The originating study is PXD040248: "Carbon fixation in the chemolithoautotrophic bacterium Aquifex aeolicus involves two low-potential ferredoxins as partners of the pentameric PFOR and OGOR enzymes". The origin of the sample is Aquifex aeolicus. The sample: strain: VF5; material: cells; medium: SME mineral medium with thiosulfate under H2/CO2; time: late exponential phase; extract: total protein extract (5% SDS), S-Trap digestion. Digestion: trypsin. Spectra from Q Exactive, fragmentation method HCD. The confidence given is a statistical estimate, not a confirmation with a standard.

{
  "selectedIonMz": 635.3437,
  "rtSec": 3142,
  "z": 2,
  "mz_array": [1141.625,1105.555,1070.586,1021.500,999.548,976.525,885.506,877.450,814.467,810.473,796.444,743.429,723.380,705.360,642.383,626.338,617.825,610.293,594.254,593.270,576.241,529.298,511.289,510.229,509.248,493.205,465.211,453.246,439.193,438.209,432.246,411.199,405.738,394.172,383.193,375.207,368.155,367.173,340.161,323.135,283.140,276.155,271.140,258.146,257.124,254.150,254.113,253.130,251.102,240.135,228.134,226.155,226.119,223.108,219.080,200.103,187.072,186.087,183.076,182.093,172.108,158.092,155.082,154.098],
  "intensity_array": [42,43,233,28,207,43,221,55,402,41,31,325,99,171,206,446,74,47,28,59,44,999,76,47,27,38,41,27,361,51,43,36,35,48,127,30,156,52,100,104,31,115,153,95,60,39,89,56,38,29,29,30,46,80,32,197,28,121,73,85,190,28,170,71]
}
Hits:
- QAANAATLPGVEK (99%)
Molecular formula: C54H92N16O19
Error: +0.3 ppm
Intensity explained: 81%
Species: Aquifex aeolicus
Residues whose order the peaks leave open: G10-V11, E12-K13
Peak identities:
155.082 → int. PG
158.092 → int. AN-CO
172.108 → a2
182.093 → b2-H2O
183.076 → b2-NH3
186.087 → int. AN
200.103 → b2
253.130 → b3-H2O
254.113 → b3-NH3
254.150 → int. PGV
257.124 → int. AAN
258.146 → y2-H2O
271.140 → b3
276.155 → y2
367.173 → b4-H2O
368.155 → b4-NH3
383.193 → int. PGVE
432.246 → y4
438.209 → b5-H2O
439.193 → b5-NH3
509.248 → b6-H2O
510.229 → b6-NH3
511.289 → y5-H2O
529.298 → y5
610.293 → b7-H2O
626.338 → prec-H2O(2+)
642.383 → y6
723.380 → b8-H2O
743.429 → y7
814.467 → y8
877.450 → b10-H2O
885.506 → y9
976.525 → b11-H2O
999.548 → y10
1070.586 → y11
1105.555 → b12-H2O
1141.625 → y12